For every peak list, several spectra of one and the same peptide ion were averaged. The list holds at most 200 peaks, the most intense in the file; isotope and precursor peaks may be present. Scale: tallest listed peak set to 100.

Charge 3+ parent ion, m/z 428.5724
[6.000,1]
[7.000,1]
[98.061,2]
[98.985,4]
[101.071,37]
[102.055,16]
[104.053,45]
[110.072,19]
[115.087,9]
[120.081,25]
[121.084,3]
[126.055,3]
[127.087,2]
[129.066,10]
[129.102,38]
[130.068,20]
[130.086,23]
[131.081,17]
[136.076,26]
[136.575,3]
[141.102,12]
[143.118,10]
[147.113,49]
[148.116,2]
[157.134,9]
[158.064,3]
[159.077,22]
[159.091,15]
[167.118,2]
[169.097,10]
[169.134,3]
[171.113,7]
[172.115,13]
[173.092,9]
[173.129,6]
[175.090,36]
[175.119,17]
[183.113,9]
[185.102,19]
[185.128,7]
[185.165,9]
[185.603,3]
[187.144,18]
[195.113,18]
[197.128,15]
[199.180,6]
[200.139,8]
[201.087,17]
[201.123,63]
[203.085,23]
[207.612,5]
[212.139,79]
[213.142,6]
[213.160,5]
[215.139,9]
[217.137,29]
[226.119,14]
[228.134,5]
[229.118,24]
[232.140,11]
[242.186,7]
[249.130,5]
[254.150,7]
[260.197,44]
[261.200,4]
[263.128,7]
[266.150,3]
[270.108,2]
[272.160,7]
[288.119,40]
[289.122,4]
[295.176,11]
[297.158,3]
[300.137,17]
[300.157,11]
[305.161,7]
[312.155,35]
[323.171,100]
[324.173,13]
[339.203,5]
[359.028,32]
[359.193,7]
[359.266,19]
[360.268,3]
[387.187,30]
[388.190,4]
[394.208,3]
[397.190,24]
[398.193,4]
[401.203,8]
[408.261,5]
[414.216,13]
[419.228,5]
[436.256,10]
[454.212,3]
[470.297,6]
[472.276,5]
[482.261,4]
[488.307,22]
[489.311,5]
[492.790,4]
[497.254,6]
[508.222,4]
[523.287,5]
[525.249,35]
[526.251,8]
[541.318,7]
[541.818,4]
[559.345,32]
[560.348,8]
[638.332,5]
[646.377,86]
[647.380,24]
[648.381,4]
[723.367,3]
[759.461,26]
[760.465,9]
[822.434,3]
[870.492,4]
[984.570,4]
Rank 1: MAPPQISAEVLK
Match probability: 0.99
Formula: C57H98N14O17S | Monoisotopic mass: 1282.6955 Da | Bond coverage: 10 of 11 | Organism: Escherichia coli | Residues whose order the peaks leave open: M1-A2
Labelled peaks: 101.071 [immonium Q], 102.055 [immonium E], 104.053 [immonium M], 129.102 [y1-H2O+], 130.086 [y1-NH3+], 147.113 [y1+], 148.116 [y1+ iso1], 175.090 [a2+], 203.085 [b2+], 242.186 [y2-H2O+], 254.150 [int(ISA-H2O)], 260.197 [y2+], 261.200 [y2+ iso1], 266.150 [int(APP)], 270.108 [int(SAE-H2O)], 272.160 [int(ISA)], 288.119 [int(SAE)], 289.122 [int(SAE) iso1], 300.137 [b3+], 300.157 [int(AEV)], 323.171 [int(PPQ)], 324.173 [int(PPQ) iso1], 339.203 [int(PQI)], 359.266 [y3+], 360.268 [y3+ iso1], 387.187 [int(SAEV)], 388.190 [int(SAEV) iso1], 394.208 [int(APPQ)], 397.190 [b4+], 398.193 [b4+ iso1], 401.203 [int(ISAE)], 436.256 [int(PPQI)], 470.297 [y4-H2O+], 488.307 [y4+], 489.311 [y4+ iso1], 492.790 [y9++], 497.254 [a5+], 508.222 [b5-NH3+], 523.287 [int(PPQIS)], 525.249 [b5+], 526.251 [b5+ iso1], 541.318 [y10++], 541.818 [y10++ iso1], 559.345 [y5+], 560.348 [y5+ iso1], 638.332 [b6+], 646.377 [y6+], 647.380 [y6+ iso1], 648.381 [y6+ iso2], 759.461 [y7+], 760.465 [y7+ iso1], 870.492 [y8-NH3+], 984.570 [y9+]

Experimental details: Source organism: Escherichia coli. Spectra were acquired by HCD fragmentation.